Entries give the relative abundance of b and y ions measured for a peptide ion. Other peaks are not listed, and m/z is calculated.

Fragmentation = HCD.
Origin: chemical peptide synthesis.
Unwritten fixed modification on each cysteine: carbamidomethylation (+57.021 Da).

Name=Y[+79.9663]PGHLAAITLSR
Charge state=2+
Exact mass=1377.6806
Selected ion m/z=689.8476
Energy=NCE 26
m/z, int, annotation
175.119, 48, y1
262.151, 9, y2
375.235, 10, y3
476.283, 39, y4
491.296, 56, y9²⁺
519.806, 77, y10²⁺
535.170, 64, b4
568.333, 74, y11²⁺
589.367, 15, y5
648.254, 46, b5
660.404, 43, y6
719.291, 27, b6
731.441, 90, y7
790.328, 22, b7
844.525, 100, y8
903.412, 27, b8

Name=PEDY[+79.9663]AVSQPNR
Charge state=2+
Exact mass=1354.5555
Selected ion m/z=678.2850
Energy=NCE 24
m/z, int, annotation
175.119, 6, y1
227.103, 29, b2
289.162, 1, y2
342.130, 14, b3
386.215, 100, y3
514.273, 25, y4
585.159, 19, b4
601.305, 81, y5
629.759, 8, y10²⁺
656.196, 31, b5
700.374, 30, y6
755.265, 55, b6
771.411, 22, y7
842.297, 12, b7
970.355, 38, b8
1014.440, 15, y8
1129.467, 49, y9
1181.451, 5, b10
1258.510, 5, y10

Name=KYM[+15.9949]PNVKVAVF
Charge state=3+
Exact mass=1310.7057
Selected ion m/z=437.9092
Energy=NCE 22
m/z, int, annotation
166.086, 100, y1
265.155, 2, y2
292.166, 2, b2
325.652, 2, b5²⁺
437.263, 5, y8²⁺
439.201, 20, b3
488.768, 12, b8²⁺
510.781, 4, y9²⁺
524.286, 36, b9²⁺
563.355, 3, y5
573.821, 40, b10²⁺
650.297, 3, b5
662.424, 2, y6
749.365, 29, b6
877.460, 5, b7
976.528, 4, b8

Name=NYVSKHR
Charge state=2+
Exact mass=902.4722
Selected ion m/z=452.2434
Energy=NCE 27
m/z, int, annotation
175.119, 19, y1
278.114, 48, b2
312.178, 24, y2
313.690, 19, y5²⁺
377.182, 21, b3
395.222, 29, y6²⁺
440.273, 7, y3
527.305, 86, y4
626.373, 100, y5
789.437, 5, y6

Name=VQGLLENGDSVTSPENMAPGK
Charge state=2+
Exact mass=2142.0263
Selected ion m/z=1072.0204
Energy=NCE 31
m/z, int, annotation
147.113, 12, y1
204.134, 11, y2
228.134, 23, b2
285.156, 47, b3
301.187, 100, y3
372.224, 25, y4
398.240, 16, b4
503.265, 8, y5
511.324, 5, b5
617.308, 11, y6
640.366, 10, b6
695.319, 2, y14²⁺
746.350, 3, y7
754.409, 2, b7
843.403, 37, y8
926.458, 4, b9
930.435, 22, y9
1031.483, 25, y10
1112.558, 2, b11
1130.551, 6, y11
1217.583, 11, y12
1332.610, 4, y13
1389.631, 11, y14
1503.674, 11, y15
1632.717, 9, y16
1745.801, 5, y17
1915.907, 2, y19

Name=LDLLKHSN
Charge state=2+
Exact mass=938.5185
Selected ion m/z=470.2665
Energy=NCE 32
m/z, int, annotation
133.061, 21, y1
220.093, 28, y2
229.118, 78, b2
342.202, 35, b3
356.211, 38, y6²⁺
357.152, 100, y3
404.240, 10, b7²⁺
413.725, 29, y7²⁺
485.247, 67, y4
598.331, 59, y5
711.415, 52, y6
826.442, 54, y7